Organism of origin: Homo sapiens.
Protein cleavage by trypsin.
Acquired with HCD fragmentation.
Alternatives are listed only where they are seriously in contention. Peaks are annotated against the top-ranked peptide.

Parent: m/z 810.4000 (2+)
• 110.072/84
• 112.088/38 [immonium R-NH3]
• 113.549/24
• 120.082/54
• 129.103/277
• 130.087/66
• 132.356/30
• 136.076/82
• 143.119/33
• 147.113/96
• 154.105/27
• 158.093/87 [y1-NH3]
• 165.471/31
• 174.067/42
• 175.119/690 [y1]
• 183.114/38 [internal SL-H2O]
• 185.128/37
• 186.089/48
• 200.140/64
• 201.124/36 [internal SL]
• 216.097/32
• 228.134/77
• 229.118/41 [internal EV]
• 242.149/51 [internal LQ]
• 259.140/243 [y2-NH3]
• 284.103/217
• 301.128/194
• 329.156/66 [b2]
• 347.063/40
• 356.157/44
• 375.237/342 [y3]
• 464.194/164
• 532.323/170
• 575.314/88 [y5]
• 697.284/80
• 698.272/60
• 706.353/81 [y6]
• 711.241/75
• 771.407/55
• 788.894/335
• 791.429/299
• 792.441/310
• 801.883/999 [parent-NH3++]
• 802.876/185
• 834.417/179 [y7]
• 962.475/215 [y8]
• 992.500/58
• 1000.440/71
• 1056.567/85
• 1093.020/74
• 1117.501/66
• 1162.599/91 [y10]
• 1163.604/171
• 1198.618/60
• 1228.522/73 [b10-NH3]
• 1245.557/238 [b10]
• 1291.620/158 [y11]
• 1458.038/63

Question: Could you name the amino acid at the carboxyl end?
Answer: Arginine, symbol R.

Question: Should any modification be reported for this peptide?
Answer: Yes, the peptide carries carbamylation on the N-terminus.

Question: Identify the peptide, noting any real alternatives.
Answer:
* [Carbamyl]-ERESLQQMAEVTR | near certain, 99%

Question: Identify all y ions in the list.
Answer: y1, y3, y5, y6, y7, y8, y10 and y11.

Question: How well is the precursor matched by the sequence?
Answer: The calculated value is m/z 810.3939, and the resulting error is +7.5 ppm.

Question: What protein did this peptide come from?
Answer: Glucosidase 2 subunit beta (PRKCSH, P14314), residues 123 to 135.

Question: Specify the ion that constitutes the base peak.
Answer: At m/z 801.883 the ion is parent-NH3++, which denotes the whole peptide after loss of ammonia.